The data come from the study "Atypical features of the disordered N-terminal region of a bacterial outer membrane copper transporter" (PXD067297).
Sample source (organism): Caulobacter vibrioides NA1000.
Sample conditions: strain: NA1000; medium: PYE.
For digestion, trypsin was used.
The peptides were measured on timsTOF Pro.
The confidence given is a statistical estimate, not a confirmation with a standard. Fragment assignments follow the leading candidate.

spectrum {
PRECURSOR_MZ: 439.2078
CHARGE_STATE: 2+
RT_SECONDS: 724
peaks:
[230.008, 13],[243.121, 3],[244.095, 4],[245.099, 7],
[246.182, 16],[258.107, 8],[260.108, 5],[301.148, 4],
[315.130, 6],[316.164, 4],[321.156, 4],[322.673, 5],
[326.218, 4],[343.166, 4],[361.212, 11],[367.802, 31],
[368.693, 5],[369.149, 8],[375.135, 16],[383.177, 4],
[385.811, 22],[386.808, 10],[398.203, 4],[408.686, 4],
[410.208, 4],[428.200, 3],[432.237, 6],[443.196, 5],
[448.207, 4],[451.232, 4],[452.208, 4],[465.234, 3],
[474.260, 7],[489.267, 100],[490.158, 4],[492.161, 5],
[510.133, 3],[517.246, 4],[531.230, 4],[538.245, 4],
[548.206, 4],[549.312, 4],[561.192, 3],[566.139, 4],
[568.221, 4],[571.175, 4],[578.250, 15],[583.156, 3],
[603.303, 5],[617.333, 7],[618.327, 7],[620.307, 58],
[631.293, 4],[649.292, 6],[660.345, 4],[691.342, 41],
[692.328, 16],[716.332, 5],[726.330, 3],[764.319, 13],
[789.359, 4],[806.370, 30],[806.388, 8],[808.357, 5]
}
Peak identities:
244.095  internal GAD
246.182  y2
258.107  b3
260.108  internal AMG
361.212  y3
375.135  internal DAMG
489.267  y5
620.307  y6
691.342  y7
806.370  y8
Possible peptides:
1. ADAMGADVK | confident
PTMs: none; Formula: C35H60N10O14S; Calculated monoisotopic mass: 876.4011 Da; Error: -0.1 ppm; Cleavages seen: 6 of 8; Species: Caulobacter vibrioides